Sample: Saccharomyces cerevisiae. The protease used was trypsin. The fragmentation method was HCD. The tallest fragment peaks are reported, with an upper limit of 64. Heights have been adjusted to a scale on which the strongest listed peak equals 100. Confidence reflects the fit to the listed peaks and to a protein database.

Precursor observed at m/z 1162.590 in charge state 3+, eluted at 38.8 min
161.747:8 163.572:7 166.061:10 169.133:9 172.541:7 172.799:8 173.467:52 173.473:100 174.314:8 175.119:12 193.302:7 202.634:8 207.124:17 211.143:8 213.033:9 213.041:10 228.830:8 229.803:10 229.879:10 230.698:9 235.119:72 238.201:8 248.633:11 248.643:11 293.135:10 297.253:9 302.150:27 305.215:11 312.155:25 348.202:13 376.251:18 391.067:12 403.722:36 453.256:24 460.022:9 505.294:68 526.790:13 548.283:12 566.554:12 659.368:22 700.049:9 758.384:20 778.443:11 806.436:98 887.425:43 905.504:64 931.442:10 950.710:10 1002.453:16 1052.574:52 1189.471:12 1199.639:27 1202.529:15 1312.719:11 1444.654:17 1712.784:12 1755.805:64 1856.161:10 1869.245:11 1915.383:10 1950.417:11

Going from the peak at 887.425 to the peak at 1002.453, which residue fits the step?
The spacing comes out at 115.028. That corresponds to aspartate (D), residue mass 115.027.

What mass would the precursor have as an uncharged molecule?
3484.748 Da, calculated as (m/z − 1.00728) × 3.

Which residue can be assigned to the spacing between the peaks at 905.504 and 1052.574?
The spacing comes out at 147.070. That corresponds to phenylalanine (F), residue mass 147.068.

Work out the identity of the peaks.
175.119	y1 +R
758.384	y6
887.425	y7 +E
1002.453	y8 +D
1202.529	y10 +AE
1444.654	y12 +LE
1755.805	y15 +PVD
376.251	b1 +[iTRAQ8plex]-A
505.294	b2 +E
659.368	b4 +PG
806.436	b5 +F
905.504	b6 +V
1052.574	b7 +F
1199.639	b8 +F
1312.719	b9 +I
778.443	a5
207.124	int PH-CO
211.143	int LP
235.119	int PH
302.150	int PGF
312.155	int PVD
348.202	int PHL
548.283	int PGFVF
305.215	cleaved tag

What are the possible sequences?
[iTRAQ8plex]-AEPGFVFFIAPHLPVDLEAEDEAFTTYR
Confidence: 0.99

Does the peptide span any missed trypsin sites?
None.

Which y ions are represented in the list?
y1, y6, y7, y8, y10, y12 and y15.

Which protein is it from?
Mannose-6-phosphate isomerase (PMI40, P29952), residues 396 to 423.

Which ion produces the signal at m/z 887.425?
m/z 887.425 is due to y7, that is, the last 7 residues (EAFTTYR), charge 1+.